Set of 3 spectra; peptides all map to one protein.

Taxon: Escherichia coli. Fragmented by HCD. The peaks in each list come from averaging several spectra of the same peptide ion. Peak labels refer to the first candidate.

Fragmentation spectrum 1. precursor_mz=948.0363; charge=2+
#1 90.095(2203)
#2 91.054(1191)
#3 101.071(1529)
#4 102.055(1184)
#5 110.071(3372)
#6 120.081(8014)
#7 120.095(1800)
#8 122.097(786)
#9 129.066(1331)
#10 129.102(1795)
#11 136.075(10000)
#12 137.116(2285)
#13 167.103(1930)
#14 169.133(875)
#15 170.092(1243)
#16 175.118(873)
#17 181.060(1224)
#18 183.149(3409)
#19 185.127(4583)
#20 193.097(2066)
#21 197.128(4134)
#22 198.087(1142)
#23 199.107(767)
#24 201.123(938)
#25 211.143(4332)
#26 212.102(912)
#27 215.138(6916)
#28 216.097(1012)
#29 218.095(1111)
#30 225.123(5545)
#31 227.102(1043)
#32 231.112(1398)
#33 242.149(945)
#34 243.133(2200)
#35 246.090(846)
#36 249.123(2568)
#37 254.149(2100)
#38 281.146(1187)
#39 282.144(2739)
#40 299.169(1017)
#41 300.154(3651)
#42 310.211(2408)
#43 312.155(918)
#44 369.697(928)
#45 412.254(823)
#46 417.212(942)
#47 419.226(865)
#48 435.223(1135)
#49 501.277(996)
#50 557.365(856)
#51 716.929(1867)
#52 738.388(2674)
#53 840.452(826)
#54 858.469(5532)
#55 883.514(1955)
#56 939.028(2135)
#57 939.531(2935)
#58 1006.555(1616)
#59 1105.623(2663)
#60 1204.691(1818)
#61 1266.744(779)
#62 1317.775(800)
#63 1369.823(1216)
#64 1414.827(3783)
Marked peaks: y1 +R[+10.0083] at 185.127; y2 +G at 242.149; y3 +G at 299.169; y4 +L at 412.254; y8 at 858.469; y13++ at 716.929; y16++ +IGY at 883.514; b2 +EI at 243.133; b3 +G at 300.154; y8-H2O at 840.452; y12-H2O at 1317.775; y13-H2O at 1414.827; b2-H2O at 225.123; b3-H2O at 282.144; a1 at 102.055; a2 at 215.138; p-H2O++ at 939.028; int. PL-CO at 183.149; int. PL at 211.143; int. PLV at 310.211; Imm-Y at 136.075; p-H2O++ isotope at 939.531
Sequence: EIGYPLVVR[+10.0083]PSYVLGGR[+10.0083]
Estimated probability: 99%

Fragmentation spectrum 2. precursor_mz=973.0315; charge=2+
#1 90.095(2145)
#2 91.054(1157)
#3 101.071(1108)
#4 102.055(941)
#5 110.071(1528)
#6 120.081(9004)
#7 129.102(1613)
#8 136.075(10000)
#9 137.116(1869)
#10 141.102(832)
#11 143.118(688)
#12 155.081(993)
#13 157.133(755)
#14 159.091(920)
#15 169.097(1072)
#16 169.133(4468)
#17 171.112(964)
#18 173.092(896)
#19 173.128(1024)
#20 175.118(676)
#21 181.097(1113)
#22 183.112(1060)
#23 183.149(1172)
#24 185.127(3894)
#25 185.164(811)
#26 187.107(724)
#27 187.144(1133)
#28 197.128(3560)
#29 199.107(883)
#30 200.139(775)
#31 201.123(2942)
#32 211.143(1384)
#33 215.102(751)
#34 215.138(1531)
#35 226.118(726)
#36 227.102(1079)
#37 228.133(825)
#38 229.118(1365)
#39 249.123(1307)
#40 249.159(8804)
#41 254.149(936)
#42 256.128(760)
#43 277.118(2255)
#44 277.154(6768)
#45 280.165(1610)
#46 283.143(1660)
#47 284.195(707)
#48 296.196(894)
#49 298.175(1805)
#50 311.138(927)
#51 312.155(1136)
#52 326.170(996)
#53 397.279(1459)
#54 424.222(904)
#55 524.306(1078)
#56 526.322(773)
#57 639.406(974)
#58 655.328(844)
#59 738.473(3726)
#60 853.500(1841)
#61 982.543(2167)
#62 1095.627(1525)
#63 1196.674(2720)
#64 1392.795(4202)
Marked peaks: y1 +R[+10.0083] at 185.127; y2 +V at 284.195; y3 +I at 397.279; y4 +E at 526.322; y5 +L at 639.406; y6 +V at 738.473; y7 +D at 853.500; y8 +E at 982.543; y9 +L at 1095.627; y10 +T at 1196.674; y12 +PV at 1392.795; b2 +LY at 277.154; b3 +F at 424.222; a2 at 249.159; int. PV-CO at 169.133; int. VT-CO at 173.128; int. VT-H2O at 183.112; int. DV-CO at 187.107; int. TL-CO at 187.144; int. PV at 197.128; int. EP-CO at 199.107; int. VT at 201.123; int. DV at 215.102; int. TL at 215.138; int. EP at 227.102; int. FE-CO at 249.123; int. FE at 277.118; int. PVT-H2O at 280.165; int. YF-CO at 283.143; int. PVT at 298.175; int. YF at 311.138; int. EPV at 326.170; int. PVTLED at 655.328; Imm-E at 102.055; Imm-F at 120.081; Imm-Y at 136.075
Sequence: LYFEPVTLEDVLEIVR[+10.0083]
Estimated probability: 99%

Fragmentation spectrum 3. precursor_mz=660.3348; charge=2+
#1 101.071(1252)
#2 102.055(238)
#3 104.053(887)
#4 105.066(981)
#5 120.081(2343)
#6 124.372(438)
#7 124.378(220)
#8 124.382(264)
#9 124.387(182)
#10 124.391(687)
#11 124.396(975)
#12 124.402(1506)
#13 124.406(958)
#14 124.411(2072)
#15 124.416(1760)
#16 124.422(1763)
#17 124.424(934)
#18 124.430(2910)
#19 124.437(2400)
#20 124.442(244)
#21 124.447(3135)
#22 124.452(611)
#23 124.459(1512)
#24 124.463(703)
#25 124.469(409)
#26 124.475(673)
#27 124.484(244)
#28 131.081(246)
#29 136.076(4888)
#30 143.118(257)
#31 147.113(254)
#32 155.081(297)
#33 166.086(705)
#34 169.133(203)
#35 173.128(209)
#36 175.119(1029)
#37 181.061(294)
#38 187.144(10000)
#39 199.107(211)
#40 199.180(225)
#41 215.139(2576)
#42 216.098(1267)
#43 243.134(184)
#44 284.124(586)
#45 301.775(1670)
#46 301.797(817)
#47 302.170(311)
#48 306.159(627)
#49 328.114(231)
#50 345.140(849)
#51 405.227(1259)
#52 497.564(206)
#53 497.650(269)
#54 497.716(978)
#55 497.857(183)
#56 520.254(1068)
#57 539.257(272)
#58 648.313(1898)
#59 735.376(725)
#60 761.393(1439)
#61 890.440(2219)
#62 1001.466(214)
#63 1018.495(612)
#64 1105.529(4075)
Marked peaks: y1 +R at 175.119; y2 +M at 306.159; y3 +V at 405.227; y4 +D at 520.254; y5 +Q at 648.313; y6 +I at 761.393; y7 +E at 890.440; y8 +Q at 1018.495; y9 +S at 1105.529; b2 +TL at 215.139; b3 +S at 302.170; y8-NH3 at 1001.466; a2 at 187.144; int. SQE at 345.140; Imm-Q at 101.071; Imm-E at 102.055; Imm-M at 104.053
Sequence: TLSQEIQDVMR
Estimated probability: 99%

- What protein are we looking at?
  Carbamoyl phosphate synthase large chain (carB, P00968).

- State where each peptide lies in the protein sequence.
  LYFEPVTLEDVLEIVR (616-631), EIGYPLVVRPSYVLGGR (707-723), TLSQEIQDVMR (800-810).

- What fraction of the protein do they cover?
  Residues covered: 44; residues in the protein: 1073; coverage: 4%.